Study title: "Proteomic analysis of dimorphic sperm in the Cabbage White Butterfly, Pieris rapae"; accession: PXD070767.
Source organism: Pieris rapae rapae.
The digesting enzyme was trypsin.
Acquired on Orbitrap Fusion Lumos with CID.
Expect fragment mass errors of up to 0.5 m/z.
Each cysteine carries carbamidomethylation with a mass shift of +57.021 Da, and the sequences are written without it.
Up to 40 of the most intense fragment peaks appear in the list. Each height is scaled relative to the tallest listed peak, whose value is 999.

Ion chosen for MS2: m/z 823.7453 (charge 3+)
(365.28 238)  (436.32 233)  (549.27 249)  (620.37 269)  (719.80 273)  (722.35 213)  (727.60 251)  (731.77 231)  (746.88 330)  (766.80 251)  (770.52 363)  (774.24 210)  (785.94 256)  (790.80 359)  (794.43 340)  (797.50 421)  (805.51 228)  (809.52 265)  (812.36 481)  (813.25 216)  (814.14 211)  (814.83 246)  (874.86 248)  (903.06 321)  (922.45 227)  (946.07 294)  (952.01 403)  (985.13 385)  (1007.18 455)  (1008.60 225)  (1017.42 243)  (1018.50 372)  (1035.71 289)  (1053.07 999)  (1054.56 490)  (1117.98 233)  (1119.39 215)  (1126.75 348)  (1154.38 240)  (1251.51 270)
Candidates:
- ANDSNYGLGAGVVTNDVTTALAFAK - probable
Modifications: none | Cleavages seen: 9 of 24 | Observed mass: 2468.214 Da
Fragment ions: 365.28 y3 | 436.32 y4 | 549.27 y5 | 620.37 y6 | 722.35 b7 | 874.86 b18^2+ or y18^2+ | 903.06 y19^2+ | 952.01 b20-H2O^2+ | 1008.60 b21-H2O^2+ | 1017.42 b21^2+ | 1053.07 b22^2+ | 1119.39 b12 | 1126.75 b23^2+ | 1251.51 y12